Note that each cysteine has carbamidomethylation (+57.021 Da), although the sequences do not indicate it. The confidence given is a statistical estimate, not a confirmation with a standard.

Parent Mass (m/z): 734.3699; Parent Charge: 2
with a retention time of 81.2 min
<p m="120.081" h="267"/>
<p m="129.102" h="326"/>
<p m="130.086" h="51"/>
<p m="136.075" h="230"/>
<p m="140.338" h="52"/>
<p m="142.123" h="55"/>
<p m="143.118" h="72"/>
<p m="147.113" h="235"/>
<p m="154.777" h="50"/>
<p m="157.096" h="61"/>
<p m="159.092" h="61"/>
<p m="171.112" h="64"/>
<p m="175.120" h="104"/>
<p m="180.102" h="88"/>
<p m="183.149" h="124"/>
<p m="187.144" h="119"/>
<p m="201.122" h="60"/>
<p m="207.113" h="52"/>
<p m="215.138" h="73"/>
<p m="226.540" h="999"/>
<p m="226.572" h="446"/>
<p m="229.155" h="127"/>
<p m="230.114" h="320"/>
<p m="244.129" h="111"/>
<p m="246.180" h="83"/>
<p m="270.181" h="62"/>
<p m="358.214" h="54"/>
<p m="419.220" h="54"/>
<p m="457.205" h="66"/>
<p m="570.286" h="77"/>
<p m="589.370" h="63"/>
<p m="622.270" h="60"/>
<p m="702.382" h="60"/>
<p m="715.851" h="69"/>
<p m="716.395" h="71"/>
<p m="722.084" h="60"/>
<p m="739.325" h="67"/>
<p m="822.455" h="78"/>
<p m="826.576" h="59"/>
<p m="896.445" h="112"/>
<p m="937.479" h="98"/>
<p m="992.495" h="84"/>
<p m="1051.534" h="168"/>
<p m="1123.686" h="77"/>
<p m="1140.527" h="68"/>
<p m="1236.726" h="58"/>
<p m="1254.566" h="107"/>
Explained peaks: [(147.113, "y1"), (246.180, "y2"), (822.455, "y7"), (937.479, "y8"), (1051.534, "y9"), (157.096, "b2"), (270.181, "b3"), (130.086, "y1-NH3"), (229.155, "y2-NH3"), (129.102, "a2"), (120.081, "F immonium")]
Sequences that fit:
1. VGLM[Oxidation]NDMANFLVK 99%
Explained intensity: 26% | Backbone bonds with an ion: 7 of 12 | Source protein: Citrate transporter (CBS1_02200, A0ABX5QQI3)

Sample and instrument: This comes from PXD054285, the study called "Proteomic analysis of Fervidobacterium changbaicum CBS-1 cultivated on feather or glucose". Organism of origin: Fervidobacterium changbaicum. The sample: strain: CBS-1; genome: CP026721. Protein cleavage by trypsin. Run on Orbitrap Exploris 480.